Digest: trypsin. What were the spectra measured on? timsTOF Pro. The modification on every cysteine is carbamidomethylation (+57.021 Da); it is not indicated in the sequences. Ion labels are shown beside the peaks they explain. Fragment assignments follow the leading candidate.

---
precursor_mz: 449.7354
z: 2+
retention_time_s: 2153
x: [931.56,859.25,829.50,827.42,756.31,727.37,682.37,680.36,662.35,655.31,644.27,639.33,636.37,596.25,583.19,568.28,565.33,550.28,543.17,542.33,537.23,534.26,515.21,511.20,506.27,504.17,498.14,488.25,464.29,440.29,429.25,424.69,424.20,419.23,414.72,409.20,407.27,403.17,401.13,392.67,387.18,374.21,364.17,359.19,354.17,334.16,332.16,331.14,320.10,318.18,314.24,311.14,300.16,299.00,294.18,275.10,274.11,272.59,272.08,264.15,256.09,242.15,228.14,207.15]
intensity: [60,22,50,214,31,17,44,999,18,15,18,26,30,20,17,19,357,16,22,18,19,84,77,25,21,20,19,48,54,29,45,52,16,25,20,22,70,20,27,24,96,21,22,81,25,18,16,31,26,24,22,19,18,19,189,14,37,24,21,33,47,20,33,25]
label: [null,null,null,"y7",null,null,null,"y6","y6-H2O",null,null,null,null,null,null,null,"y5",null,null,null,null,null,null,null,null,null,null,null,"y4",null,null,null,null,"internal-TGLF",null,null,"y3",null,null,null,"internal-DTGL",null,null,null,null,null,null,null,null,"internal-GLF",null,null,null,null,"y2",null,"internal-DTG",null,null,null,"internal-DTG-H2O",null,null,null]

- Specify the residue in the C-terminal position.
  Lysine (K)

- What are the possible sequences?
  {"AFDTGLFK": "secure"}

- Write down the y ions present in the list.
  y2, y3, y4, y5, y6 and y7.

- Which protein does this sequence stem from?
  ABC-type multidrug transport system, ATPase and permease component (SAMN05444388_102198, A0A1M5IPG6), residues 5 to 12; the same sequence is also encoded elsewhere (other genes: 1).

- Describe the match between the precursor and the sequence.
  The error is -3.7 ppm relative to the theoretical m/z of 449.7371.

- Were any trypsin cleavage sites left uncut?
  It has none.